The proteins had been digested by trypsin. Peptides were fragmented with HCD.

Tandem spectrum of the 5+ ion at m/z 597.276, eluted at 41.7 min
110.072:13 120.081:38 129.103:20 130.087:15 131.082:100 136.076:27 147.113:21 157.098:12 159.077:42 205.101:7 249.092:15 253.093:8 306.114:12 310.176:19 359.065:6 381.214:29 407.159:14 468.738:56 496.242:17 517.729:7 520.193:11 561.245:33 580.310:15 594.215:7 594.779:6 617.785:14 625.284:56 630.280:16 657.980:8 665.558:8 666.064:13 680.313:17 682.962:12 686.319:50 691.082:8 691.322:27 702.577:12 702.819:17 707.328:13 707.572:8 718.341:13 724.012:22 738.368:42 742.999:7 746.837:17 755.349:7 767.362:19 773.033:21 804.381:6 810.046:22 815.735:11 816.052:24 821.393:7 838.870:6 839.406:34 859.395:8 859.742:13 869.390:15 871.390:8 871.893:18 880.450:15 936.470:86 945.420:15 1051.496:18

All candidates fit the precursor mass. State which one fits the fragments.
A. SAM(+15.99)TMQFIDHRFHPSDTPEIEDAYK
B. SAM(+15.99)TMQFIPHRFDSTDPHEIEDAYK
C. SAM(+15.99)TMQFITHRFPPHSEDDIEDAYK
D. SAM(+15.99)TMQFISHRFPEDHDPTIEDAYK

D fits best.

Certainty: 0.95
Fragment annotation: 131.082: a2 | 936.470: y8 | 468.738: y8^2 | 625.284: y5 | 686.319: y17^3 | 159.077: b2 | 738.368: y6 | 120.081: F immonium | 839.406: y7 | 381.214: y3 | 136.076: Y immonium | 724.012: y18^3 | 147.113: y1 | 773.033: y19^3 | 129.103: y1-18 | 767.362: b13-17^2 | 310.176: y2 | 1051.496: y9 | 496.242: y4 | 130.087: y1-17 | 249.092: internal-M(+15.99)T | 407.159: b4 | 110.072: H immonium | 718.341: b12-18^2 | 682.962: b17^3 | 306.114: b3 | 520.193: b5-18 | 815.735: y20^3 | 253.093: internal-DH | 859.395: y21^3 | 517.729: y9-17^2 | 594.215: internal-PEDHD | 821.393: y7-18 | 594.779: y10^2 | 838.870: y14^2